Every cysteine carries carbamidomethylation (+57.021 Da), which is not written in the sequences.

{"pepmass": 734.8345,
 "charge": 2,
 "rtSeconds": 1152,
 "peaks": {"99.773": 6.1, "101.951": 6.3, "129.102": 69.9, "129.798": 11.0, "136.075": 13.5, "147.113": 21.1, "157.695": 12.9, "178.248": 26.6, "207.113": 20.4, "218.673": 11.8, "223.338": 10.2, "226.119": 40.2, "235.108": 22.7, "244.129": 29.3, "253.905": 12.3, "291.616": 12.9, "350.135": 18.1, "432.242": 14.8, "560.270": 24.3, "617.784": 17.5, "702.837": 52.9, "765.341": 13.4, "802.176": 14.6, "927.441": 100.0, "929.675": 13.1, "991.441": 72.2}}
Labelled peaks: 927.44 [y9-CH4SO] | 991.44 [y9] | 129.10 [y1-H2O] | 702.84 [parent-CH4SO^2] | 560.27 [y10^2] | 235.11 [b2] | 147.11 [y1] | 207.11 [a2] | 350.14 [b3] | 617.78 [y11^2] | 432.24 [y4] | 136.08 [Y immonium] | 765.34 [y7]
Call: AYDKPEM(ox)GEEGVK [very high]
Precursor mass error: -0.5 ppm
Bond coverage: 6 of 12
Observed mass: 1467.654 Da
Peptide ends: one end was not made by the enzyme
Order taken from the database: A1-Y2, P5-E6, M7-E9, E10-V12

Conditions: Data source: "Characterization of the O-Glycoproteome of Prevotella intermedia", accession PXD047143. The analysed material came from Prevotella intermedia ATCC 25611 = DSM 20706. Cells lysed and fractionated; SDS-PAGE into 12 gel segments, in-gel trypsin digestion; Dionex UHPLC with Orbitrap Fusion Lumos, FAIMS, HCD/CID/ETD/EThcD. Sample conditions: strain: ATCC 25611. Proteolysis: trypsin. Acquisition instrument: Orbitrap Fusion Lumos.